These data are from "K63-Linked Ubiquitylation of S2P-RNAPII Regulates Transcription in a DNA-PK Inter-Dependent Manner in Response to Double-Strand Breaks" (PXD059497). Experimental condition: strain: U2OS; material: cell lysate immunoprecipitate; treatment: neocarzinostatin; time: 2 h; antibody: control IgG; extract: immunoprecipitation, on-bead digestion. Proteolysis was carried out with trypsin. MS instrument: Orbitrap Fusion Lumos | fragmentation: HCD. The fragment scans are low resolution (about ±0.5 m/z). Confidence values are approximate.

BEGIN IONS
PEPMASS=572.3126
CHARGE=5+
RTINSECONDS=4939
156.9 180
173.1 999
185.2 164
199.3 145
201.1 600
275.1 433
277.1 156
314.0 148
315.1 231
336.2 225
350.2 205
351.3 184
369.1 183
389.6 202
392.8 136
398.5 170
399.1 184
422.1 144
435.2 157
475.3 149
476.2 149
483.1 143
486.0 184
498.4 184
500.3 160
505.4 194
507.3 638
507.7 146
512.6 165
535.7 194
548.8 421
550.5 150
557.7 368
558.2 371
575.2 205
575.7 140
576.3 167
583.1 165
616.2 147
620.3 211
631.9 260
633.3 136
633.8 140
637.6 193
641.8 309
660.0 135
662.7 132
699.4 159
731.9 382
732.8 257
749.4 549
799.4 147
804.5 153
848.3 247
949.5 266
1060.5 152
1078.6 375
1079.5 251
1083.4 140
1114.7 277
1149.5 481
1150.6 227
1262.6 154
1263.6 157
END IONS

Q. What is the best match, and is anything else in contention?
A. RKAETIQADTPALSLIAETVEDMVKK, probability 99%

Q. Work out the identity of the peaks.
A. [(275.1, "y(2)"), (505.4, "y(4)"), (620.3, "y(5)"), (749.4, "y(6)"), (848.3, "y(7)"), (949.5, "y(8)"), (475.3, "y(8)(2+)"), (1078.6, "y(9)"), (1149.5, "y(10)"), (1262.6, "y(11)"), (631.9, "y(11)(2+)"), (731.9, "y(13)(2+)"), (699.4, "b(6)"), (350.2, "b(6)(2+)"), (507.3, "b(9)(2+)"), (1114.7, "b(10)"), (557.7, "b(10)(2+)"), (641.8, "b(12)(2+)"), (1060.5, "y(9)-18"), (1079.5, "y(9) 13C"), (1150.6, "y(10) 13C")]